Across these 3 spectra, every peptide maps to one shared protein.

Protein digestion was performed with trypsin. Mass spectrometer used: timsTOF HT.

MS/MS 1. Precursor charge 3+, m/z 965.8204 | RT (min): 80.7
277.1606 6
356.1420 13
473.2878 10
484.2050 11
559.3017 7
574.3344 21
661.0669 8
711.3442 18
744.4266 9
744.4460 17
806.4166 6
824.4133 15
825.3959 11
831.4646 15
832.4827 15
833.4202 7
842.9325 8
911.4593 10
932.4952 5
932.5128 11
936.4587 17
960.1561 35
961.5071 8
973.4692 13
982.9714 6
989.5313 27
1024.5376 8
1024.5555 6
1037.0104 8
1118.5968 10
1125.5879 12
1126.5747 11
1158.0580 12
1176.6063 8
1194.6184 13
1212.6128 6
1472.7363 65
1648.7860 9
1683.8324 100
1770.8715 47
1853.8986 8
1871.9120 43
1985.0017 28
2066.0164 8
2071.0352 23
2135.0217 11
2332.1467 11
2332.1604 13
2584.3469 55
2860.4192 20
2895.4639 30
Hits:
1) IYTSVM(+15.99)LSLTSPNPEEQGTSGITNALR | confident, 99%
Peak annotations: y16 = 1683.8324 | y14 = 1472.7363 | y17 = 1770.8715 | y18 = 1871.9120 | p-NH3+++ = 960.1561 | y19 = 1985.0017 | y10 = 989.5313 | y5 = 574.3344 | b6 = 711.3442 | y18++ = 936.4587 | b7 = 824.4133 | y8 = 831.4646 | b11-H2O = 1194.6184 | y22-NH3++ = 1158.0580 | b10 = 1125.5879 | y22 = 2332.1467 | int. PEEQ = 484.2050 | y9 = 932.5128 | b20-NH3 = 2135.0217 | y4 = 473.2878 | b8 = 911.4593 | y7 = 744.4266 | y18-H2O = 1853.8986 | b9 = 1024.5376 | y11++ = 559.3017 | y16-H2O++ = 833.4202 | b7-H2O = 806.4166 | b11 = 1212.6128

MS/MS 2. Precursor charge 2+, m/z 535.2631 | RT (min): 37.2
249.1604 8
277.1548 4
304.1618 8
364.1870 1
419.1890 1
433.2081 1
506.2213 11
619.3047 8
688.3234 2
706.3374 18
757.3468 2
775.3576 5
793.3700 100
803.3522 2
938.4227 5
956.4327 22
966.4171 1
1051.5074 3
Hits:
1) LYSSLSDER | confident, 99%
Peak annotations: y7 = 793.3700 | y8 = 956.4327 | y6 = 706.3374 | y4 = 506.2213 | y5 = 619.3047 | a2 = 249.1604 | y2 = 304.1618 | y7-H2O = 775.3576 | y8-H2O = 938.4227 | b2 = 277.1548 | y6-H2O = 688.3234 | b4-H2O = 433.2081 | b3 = 364.1870 | y3 = 419.1890

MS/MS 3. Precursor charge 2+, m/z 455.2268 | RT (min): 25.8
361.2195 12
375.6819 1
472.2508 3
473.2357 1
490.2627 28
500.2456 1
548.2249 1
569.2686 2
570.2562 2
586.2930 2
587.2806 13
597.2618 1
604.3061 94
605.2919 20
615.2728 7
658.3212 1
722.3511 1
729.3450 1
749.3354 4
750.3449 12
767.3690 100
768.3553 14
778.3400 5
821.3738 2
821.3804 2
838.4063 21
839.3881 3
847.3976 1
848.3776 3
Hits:
1) AAYNESVR | confident, 99%
Peak annotations: y6 = 767.3690 | y5 = 604.3061 | y4 = 490.2627 | y7 = 838.4063 | y5-NH3 = 587.2806 | y6-NH3 = 750.3449 | y3 = 361.2195 | y4-H2O = 472.2508 | y7-NH3 = 821.3804 | y5-H2O = 586.2930 | y4-NH3 = 473.2357

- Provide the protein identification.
  Minor capsid protein (A0A6M4B9U3, Pseudomonas phage).

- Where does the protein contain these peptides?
  AAYNESVR (127-134), IYTSVMLSLTSPNPEEQGTSGITNALR (159-185), LYSSLSDER (206-214).

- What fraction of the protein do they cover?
  Coverage: 44 of 278 residues, 16%.